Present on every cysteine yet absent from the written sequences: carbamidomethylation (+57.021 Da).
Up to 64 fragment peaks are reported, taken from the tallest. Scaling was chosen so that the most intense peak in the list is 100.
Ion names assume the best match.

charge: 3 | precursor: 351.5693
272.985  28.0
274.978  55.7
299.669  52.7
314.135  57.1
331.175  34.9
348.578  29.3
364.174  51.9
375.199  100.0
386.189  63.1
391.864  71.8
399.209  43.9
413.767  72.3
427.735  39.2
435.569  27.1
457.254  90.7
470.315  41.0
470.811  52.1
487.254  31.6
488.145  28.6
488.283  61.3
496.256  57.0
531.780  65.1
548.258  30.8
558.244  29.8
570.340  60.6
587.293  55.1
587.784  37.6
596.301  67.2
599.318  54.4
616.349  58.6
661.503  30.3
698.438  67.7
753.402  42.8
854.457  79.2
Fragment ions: 457.25 y4, 570.34 y5 +L, 698.44 y6 +K, 413.77 y7 2+ +K, 470.32 y8 2+ +L
Putative peptide: ILKKLPNAR (0.99)
Theoretical neutral mass: 1051.6866 Da | Error: -0.5 ppm | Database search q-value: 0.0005 | Protein: Molybdopterin oxidoreductase, iron-sulfur binding subunit (MXAN_6079, Q1CZF9) | Residues: 244-252 | Species: Myxococcus xanthus | Measured neutral mass: 1051.686 Da | Order not shown by the fragments: P6-R9
Likely co-fragmented peptide: TLEAHTHQLEAR, charge 4, m/z 352.18; its peaks: 375.20 y3, 488.28 y4, 616.35 y5, 753.40 y6, 854.46 y7

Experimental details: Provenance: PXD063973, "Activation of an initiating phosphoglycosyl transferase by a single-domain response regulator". Sample from Myxococcus xanthus DK 1622. Sample details: strain: DK1622 background; material: cells. Digested with trypsin. How were the spectra acquired? On Orbitrap Exploris 480, using HCD.